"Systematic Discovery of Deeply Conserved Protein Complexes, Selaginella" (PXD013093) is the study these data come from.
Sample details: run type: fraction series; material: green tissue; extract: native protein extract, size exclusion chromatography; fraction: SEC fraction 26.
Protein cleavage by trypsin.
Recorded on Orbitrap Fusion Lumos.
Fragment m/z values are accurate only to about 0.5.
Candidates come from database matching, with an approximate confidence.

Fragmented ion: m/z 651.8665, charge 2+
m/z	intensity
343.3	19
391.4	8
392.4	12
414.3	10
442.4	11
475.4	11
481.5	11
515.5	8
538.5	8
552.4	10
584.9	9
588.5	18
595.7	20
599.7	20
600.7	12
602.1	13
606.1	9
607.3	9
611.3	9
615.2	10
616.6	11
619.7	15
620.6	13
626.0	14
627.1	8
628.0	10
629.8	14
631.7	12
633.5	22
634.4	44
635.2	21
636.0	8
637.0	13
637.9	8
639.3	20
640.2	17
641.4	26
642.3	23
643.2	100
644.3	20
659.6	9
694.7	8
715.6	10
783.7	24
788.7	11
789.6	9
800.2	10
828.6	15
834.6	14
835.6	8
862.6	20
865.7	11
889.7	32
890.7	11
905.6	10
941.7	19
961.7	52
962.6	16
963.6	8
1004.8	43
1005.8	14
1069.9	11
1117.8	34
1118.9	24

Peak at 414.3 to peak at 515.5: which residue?
The distance between the peaks is 101.2, which fits the residue mass of threonine (T), 101.0.

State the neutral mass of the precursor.
Neutral mass: 1301.718 Da; formula: (m/z − 1.00728) × 2.

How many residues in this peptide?
12 amino acid residues.

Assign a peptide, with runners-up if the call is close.
GKLDTEALLQSK (99%)

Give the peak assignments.
414.3  b4
475.4  y4
515.5  b5
588.5  y5
643.2  prec-H2O++
659.6  y6
715.6  b7
788.7  y7
828.6  b8
889.7  y8
890.7  y8 13C
941.7  b9
1004.8  y9
1005.8  y9 13C
1069.9  b10
1117.8  y10
1118.9  y10 13C

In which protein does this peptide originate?
NAD-dependent epimerase/dehydratase domain-containing protein (SELMODRAFT_110839, D8S7Z7), residues 165 to 176; the same sequence is also encoded elsewhere (other genes: 1).

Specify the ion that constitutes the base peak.
Ion prec-H2O++ is the peak at m/z 643.2: the whole peptide after loss of water.